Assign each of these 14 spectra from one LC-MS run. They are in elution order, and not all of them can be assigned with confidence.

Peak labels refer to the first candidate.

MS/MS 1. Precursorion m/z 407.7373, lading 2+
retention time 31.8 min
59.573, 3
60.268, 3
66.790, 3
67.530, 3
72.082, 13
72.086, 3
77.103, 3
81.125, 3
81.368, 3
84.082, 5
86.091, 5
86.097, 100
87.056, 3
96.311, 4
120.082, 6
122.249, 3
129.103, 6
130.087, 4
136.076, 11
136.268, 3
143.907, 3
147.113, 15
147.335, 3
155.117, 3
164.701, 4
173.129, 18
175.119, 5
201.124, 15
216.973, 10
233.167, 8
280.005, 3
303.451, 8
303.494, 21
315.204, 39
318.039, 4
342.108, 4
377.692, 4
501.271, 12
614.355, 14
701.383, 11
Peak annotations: 147.113: y1; 315.204: y3; 501.271: y5; 614.355: y6; 701.383: y7; 201.124: b2; 129.103: y1-18; 130.087: y1-17; 173.129: a2; 84.082: K-17 immonium; 86.097: L/I immonium
Peptide: LSLGEPAK, secure

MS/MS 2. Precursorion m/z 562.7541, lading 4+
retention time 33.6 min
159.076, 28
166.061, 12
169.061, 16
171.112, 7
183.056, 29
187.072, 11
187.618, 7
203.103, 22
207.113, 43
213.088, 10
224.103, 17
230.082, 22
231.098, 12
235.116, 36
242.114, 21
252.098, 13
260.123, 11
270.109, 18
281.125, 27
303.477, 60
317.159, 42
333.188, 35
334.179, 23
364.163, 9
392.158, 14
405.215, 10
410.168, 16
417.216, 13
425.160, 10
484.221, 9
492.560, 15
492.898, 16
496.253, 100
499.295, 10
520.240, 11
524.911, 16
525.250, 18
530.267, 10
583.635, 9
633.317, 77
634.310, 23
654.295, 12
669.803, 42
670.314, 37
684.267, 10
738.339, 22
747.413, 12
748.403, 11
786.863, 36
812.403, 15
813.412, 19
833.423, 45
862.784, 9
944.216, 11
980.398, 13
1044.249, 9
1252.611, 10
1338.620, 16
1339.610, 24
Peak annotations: 333.188: y3; 496.253: y4; 633.317: y5; 317.159: y5^2+; 833.423: y7; 417.216: y7^2+; 1338.620: y12; 669.803: y12^2+; 738.339: y13^2+; 492.560: y13^3+; 786.863: y14^2+; 524.911: y14^3+; 654.295: y18^3+; 187.072: b2; 169.061: b2-18; 270.109: b3-18; 159.076: a2; 260.123: a3; 203.103: int(TE-28); 213.088: int(TE-18); 231.098: int(TE); 492.898: y13^3+ iso1; 525.250: y14^3+ iso1
Peptide: EGTGTETPHSGC[+58.0055]TVSLHYTGR, probable

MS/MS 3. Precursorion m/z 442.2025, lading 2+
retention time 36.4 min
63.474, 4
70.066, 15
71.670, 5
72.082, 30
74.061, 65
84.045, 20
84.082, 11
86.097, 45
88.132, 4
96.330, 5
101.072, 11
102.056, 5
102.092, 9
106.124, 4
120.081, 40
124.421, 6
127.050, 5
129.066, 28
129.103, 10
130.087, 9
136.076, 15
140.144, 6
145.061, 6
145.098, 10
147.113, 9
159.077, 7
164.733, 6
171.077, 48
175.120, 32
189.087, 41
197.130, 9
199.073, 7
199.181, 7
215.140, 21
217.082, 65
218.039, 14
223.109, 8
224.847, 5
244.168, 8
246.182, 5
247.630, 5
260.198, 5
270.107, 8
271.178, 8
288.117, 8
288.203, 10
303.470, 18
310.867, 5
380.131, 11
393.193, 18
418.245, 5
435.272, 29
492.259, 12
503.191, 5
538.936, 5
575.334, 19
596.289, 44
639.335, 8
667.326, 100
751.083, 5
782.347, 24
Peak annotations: 175.120: y1; 288.203: y2; 435.272: y3; 596.289: y4; 667.326: y5; 782.347: y6; 217.082: b2; 288.117: b3; 271.178: y2-17; 418.245: y3-17; 199.073: b2-18; 270.107: b3-18; 74.061: a1; 189.087: a2; 380.131: int(AC[+58.0055]F); 86.097: L/I immonium; 120.081: F immonium
Peptide: TDAC[+58.0055]FIR, probable

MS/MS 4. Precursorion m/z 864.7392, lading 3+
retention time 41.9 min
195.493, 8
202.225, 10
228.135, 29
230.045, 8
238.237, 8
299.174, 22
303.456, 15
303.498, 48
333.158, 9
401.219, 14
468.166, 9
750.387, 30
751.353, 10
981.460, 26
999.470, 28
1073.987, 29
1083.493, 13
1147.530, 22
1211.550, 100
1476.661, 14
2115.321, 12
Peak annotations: 999.470: y8; 1211.550: y10; 1476.661: y12; 981.460: y17^2+; 1073.987: y19^2+; 1147.530: y20^2+; 228.135: b2; 299.174: b3; 333.158: int(NAF)
Peptide: INAFNAAASQQHQPDYFNNNTAR, probable

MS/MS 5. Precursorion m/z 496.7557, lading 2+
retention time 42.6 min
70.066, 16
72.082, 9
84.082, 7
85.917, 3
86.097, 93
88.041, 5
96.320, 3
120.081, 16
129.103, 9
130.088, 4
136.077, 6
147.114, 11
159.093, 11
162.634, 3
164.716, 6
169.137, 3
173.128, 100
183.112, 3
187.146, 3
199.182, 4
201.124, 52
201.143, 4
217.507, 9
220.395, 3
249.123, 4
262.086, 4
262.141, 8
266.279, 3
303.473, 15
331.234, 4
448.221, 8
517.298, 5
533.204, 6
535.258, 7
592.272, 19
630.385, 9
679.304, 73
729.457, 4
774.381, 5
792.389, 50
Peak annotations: 147.114: y1; 262.141: y2; 448.221: y3; 535.258: y4; 592.272: y5; 679.304: y6; 792.389: y7; 201.124: b2; 129.103: y1-18; 130.088: y1-17; 774.381: y7-18; 183.112: b2-18; 173.128: a2; 84.082: K-17 immonium; 86.097: L/I immonium; 88.041: D immonium; 159.093: W immonium
Peptide: SLISGSWDK, secure
Probable second peptide in the scan: M(ox)NVLADALK (2+), giving 262.086: b2; 331.234: y3; 517.298: y5; 630.385: y6; 729.457: y7

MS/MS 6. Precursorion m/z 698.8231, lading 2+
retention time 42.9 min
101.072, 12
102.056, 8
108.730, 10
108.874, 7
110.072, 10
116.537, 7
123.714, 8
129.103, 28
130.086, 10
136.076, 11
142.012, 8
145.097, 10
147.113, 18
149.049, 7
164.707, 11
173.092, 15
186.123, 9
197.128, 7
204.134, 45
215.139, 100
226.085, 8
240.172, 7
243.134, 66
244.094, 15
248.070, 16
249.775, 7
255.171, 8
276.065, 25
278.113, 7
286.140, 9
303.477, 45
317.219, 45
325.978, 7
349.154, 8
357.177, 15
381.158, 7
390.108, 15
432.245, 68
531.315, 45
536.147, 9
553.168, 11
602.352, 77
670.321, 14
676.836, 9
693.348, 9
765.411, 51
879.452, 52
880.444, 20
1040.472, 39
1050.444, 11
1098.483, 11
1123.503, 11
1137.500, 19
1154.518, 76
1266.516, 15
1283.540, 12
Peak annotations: 147.113: y1; 204.134: y2; 317.219: y3; 432.245: y4; 531.315: y5; 602.352: y6; 765.411: y7; 879.452: y8; 1040.472: y9; 1154.518: y10; 243.134: b2; 357.177: b3; 129.103: y1-18; 130.086: y1-17; 186.123: y2-18; 1137.500: y10-17; 215.139: a2; 244.094: int(EN); 248.070: int(NC[+58.0055]-28); 276.065: int(NC[+58.0055]); 278.113: int(NY); 286.140: int(AVD); 349.154: int(NYA); 390.108: int(NC[+58.0055]N); 553.168: int(NC[+58.0055]NY); 102.056: E immonium; 136.076: Y immonium
Peptide: LENC[+58.0055]NYAVDLGK, probable

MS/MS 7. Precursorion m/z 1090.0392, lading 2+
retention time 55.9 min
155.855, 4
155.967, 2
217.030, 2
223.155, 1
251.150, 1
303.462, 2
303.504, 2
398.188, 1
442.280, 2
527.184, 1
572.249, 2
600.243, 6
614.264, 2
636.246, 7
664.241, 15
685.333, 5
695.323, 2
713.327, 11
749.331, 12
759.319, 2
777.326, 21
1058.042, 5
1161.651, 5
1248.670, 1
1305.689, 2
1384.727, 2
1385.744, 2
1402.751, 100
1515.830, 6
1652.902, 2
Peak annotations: 442.280: y4; 1161.651: y10; 1248.670: y11; 1305.689: y12; 1402.751: y13; 1515.830: y14; 1652.902: y15; 527.184: b4; 664.241: b5; 777.326: b6; 1384.727: y13-18; 1385.744: y13-17; 600.243: b5-64; 713.327: b6-64; 759.319: b6-18; 636.246: a5; 749.331: a6; 1058.042: precursor-64^2+; 223.155: int(HI-28); 251.150: int(HI); 398.188: int(M(ox)HI)
Peptide: YSEM(ox)HIPGSPFQFTVGPLR, probable

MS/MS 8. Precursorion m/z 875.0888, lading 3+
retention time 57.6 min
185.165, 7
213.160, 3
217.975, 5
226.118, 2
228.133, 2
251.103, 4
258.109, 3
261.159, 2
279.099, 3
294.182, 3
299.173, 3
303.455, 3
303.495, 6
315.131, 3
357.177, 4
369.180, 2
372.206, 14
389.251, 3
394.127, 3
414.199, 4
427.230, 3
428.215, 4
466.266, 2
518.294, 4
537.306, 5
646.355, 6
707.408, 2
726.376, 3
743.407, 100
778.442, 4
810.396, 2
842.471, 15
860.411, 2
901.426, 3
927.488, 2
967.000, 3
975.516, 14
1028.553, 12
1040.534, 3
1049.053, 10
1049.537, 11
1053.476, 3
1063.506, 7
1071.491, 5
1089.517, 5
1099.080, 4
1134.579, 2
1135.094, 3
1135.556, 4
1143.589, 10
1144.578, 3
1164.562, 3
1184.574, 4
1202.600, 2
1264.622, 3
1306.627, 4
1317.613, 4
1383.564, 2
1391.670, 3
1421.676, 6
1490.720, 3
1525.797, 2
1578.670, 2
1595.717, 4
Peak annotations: 389.251: y3; 518.294: y4; 646.355: y5; 743.407: y6; 372.206: y6^2+; 842.471: y7; 1028.553: y8; 1143.589: y9; 1306.627: y10; 1421.676: y11; 213.160: b2; 901.426: b9; 1089.517: b11; 1202.600: b12; 1317.613: b13; 1595.717: b15; 726.376: y6-17; 1053.476: y18-18^2+; 1071.491: b11-18; 1184.574: b12-18; 1578.670: b15-17; 185.165: a2; 226.118: int(PQ); 251.103: int(DY-28); 258.109: int(QE); 279.099: int(DY); 394.127: int(DYD)
Peptide: VIETGTANDSTIDYDWVPQETLR, secure

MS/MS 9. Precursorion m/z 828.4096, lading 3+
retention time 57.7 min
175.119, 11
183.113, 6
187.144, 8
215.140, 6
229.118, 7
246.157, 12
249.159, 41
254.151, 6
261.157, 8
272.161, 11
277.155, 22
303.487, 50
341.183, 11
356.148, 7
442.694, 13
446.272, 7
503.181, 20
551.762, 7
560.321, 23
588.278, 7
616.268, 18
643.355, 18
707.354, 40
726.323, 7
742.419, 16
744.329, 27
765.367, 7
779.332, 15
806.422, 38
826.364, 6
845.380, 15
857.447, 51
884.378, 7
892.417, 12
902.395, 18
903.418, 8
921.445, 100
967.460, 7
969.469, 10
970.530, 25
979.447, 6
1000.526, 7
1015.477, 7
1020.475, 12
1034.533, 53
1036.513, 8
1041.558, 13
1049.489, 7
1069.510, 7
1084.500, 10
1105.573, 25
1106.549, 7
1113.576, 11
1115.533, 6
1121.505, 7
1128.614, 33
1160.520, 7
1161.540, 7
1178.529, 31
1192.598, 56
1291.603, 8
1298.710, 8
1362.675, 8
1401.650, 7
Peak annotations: 175.119: y1; 246.157: y2; 446.272: y4; 560.321: y5; 707.354: y6; 806.422: y7; 921.445: y8; 1034.533: y9; 1105.573: y10; 1192.598: y11; 277.155: b2; 779.332: b6; 892.417: b7; 1020.475: b8; 1121.505: b9; 1178.529: b10; 643.355: y6-64; 742.419: y7-64; 857.447: y8-64; 970.530: y9-64; 1298.710: y13-64; 1160.520: b10-18; 249.159: a2; 229.118: int(ID); 254.151: int(TGI-18); 272.161: int(TGI); 356.148: int(PEE); 503.181: int(PEEM(ox)); 616.268: int(PEEM(ox)I); 744.329: int(PEEM(ox)IQ)
Peptide: IYPEEM(ox)IQTGISAIDVM(ox)NSIAR, secure

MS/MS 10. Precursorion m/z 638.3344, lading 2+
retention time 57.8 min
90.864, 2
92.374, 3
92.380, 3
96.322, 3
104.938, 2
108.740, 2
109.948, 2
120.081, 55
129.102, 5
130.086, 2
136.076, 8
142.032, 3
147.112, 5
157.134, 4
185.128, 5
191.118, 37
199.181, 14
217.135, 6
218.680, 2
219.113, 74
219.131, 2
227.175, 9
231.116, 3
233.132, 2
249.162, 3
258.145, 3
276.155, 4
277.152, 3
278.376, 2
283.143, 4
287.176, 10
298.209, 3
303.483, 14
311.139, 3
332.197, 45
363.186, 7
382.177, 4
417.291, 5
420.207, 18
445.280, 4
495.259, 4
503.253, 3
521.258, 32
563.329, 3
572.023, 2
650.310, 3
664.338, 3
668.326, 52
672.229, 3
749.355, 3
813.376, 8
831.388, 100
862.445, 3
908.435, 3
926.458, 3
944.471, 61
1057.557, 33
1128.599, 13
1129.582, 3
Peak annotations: 147.112: y1; 276.155: y2; 363.186: y3; 420.207: y4; 521.258: y5; 668.326: y6; 831.388: y7; 944.471: y8; 1057.557: y9; 1128.599: y10; 219.113: b2; 332.197: b3; 445.280: b4; 129.102: y1-18; 130.086: y1-17; 258.145: y2-18; 650.310: y6-18; 813.376: y7-18; 926.458: y8-18; 191.118: a2; 157.134: int(AL-28); 185.128: int(AL); 199.181: int(LL-28); 227.175: int(LL); 277.152: int(LY); 283.143: int(YF-28); 311.139: int(YF); 120.081: F immonium; 136.076: Y immonium
Peptide: FALLYFTGSEK, secure

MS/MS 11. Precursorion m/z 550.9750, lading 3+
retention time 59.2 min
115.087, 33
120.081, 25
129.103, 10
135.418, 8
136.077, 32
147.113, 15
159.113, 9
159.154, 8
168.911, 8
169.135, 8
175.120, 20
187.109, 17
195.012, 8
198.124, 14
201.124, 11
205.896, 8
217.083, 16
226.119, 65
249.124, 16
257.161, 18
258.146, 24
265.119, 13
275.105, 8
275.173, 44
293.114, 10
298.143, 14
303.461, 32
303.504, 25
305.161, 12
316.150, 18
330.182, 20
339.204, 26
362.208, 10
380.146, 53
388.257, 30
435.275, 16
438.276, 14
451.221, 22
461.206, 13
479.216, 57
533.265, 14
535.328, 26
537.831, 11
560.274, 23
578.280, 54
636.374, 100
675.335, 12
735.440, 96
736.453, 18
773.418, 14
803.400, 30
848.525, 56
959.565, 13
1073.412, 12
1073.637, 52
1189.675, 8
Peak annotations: 147.113: y1; 275.173: y2; 388.257: y3; 535.328: y4; 636.374: y5; 735.440: y6; 848.525: y7; 1073.637: y9; 187.109: b2; 316.150: b3; 479.216: b4; 578.280: b5; 675.335: b6; 803.400: b7; 129.103: y1-18; 257.161: y2-18; 258.146: y2-17; 959.565: y8-17; 298.143: b3-18; 461.206: b4-18; 560.274: b5-18; 159.113: a2; 451.221: a4; 198.124: int(PQ-28); 201.124: int(VT); 217.083: int(SE); 226.119: int(PQ); 249.124: int(TF); 265.119: int(EY-28); 275.105: int(EY-18); 293.114: int(EY); 339.204: int(PQI); 362.208: int(TFI); 380.146: int(SEY); 438.276: int(VPQI); 120.081: F immonium; 136.077: Y immonium
Peptide: VSEYVPQIVTFIQK, secure

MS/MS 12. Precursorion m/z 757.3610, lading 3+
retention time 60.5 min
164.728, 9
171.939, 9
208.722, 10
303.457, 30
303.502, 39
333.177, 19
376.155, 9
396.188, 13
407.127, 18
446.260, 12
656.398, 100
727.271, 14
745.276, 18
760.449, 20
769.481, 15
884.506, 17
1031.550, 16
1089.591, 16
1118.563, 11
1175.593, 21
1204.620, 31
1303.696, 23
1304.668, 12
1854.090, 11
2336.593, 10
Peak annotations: 760.449: y6; 1089.591: y9; 1204.620: y10; 1303.696: y11
Peptide: C[+58.0055]TNFQSDIVDSEIYSHLLK, uncertain

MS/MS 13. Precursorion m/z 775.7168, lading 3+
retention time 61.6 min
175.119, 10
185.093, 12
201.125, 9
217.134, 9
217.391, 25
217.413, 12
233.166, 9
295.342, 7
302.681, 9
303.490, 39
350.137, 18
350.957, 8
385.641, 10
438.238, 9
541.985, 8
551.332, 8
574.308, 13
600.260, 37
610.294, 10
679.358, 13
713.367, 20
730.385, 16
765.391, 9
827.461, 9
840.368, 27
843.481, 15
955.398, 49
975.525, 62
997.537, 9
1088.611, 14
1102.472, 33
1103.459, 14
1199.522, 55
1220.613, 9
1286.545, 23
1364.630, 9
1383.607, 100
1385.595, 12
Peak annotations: 175.119: y1; 679.358: y5; 840.368: y6; 955.398: y7; 1102.472: y8; 1199.522: y9; 600.260: y9^2+; 1286.545: y10; 1383.607: y11; 574.308: b5; 730.385: b7; 843.481: b8; 713.367: b7-17; 233.166: a2; 185.093: int(PS)
Peptide: FLQNAVGIVPSPFDC[+58.0055]YQVNR, probable

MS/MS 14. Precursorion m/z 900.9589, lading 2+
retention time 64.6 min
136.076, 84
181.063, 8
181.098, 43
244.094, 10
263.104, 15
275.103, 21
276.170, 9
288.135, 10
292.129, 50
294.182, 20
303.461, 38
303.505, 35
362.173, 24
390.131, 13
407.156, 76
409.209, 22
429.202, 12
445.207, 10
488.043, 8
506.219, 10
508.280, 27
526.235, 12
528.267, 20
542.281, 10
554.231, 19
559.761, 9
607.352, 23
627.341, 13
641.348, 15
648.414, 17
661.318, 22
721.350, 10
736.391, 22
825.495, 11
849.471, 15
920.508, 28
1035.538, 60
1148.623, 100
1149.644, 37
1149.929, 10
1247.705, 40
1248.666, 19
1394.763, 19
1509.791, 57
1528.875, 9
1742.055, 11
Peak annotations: 294.182: y2; 409.209: y3; 508.280: y4; 607.352: y5; 736.391: y6; 849.471: y7; 920.508: y8; 1035.538: y9; 1148.623: y10; 1247.705: y11; 1394.763: y12; 1509.791: y13; 292.129: b2; 407.156: b3; 554.231: b4; 276.170: y2-18; 275.103: b2-17; 390.131: b3-17; 244.094: int(QD); 263.104: int(DF); 362.173: int(DFV); 429.202: int(DALE); 136.076: Y immonium
Peptide: YQDFVIDALEVVDFK, secure

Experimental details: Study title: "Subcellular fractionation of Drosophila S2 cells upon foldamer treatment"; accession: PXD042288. Derived from Drosophila melanogaster. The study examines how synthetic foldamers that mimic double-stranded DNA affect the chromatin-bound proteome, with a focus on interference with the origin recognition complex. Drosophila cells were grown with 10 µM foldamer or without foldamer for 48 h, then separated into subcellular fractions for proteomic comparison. Sample details: material: cultured cells; medium: Schneider's Drosophila medium; time: 48 h. Proteins were proteolysed with trypsin. Spectra from Q Exactive HF, fragmentation method HCD.